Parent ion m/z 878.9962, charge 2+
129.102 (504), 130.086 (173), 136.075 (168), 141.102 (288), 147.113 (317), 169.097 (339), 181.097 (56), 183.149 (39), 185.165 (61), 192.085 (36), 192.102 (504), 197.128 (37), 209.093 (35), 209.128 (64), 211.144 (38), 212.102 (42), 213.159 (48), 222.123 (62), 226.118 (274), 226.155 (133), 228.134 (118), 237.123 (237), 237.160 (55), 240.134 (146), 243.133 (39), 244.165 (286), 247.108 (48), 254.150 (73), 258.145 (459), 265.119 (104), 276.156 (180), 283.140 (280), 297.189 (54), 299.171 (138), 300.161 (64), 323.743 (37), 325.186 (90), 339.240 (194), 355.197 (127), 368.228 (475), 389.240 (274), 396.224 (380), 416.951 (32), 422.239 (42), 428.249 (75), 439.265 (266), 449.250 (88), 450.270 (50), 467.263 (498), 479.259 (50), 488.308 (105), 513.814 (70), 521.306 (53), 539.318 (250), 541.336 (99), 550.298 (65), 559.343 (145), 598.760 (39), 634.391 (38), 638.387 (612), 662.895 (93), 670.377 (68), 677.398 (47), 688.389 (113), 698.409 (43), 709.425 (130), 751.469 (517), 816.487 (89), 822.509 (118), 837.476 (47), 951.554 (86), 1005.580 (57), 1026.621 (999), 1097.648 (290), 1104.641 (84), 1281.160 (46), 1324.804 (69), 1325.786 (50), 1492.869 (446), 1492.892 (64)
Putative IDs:
* YTPAGGLAPLKEAVIEK: almost certain, 99%
Chemical formula: C81H133N19O24
Calculated mass: 1755.9771 Da
Matched intensity: 60%
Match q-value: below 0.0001
Source protein: Aminotransferase (BG04_3691, A0A0B6AX63)
Protein positions: 63-79
Precursor neutral mass: 1755.978 Da
Order not fixed by the main ion series: Y1-T2, G6-L7, P9-L10
Interpreted peaks: 129.10 y1-H2O+; 130.09 y1-NH3+; 136.08 immonium Y; 147.11 y1+; 226.12 int. PAG; 228.13 int. GGL; 237.12 a2+; 247.11 b2-H2O+; 258.15 y2-H2O+; 265.12 b2+; 276.16 y2+; 283.14 int. PAGG; 299.17 int. AGGL; 339.24 int. PLK; 389.24 y3+; 396.22 int. PAGGL; 428.25 int. KEAV; 467.26 int. PAGGLA; 488.31 y4+; 513.81 y9++; 539.32 int. PLKEA; 541.34 y5-H2O+; 559.34 y5+; 634.39 y12++; 638.39 int. PLKEAV; 662.90 y13++; 670.38 y6-H2O+; 688.39 y6+; 698.41 y14++; 816.49 y7+; 1026.62 y9+; 1097.65 y10+; 1492.87 y15+

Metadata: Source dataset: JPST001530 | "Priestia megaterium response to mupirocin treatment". Sampled organism(s): Priestia megaterium NBRC 15308 = ATCC 14581. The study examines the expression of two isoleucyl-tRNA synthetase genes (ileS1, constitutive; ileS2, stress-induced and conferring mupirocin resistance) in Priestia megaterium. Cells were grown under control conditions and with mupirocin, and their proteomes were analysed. Proteomic analysis of Priestia megaterium cells on a Q Exactive mass spectrometer. Sample details: strain: NBRC 15308 (ATCC 14581). The protein sample was treated with trypsin for digestion. Instrument of acquisition: Q Exactive.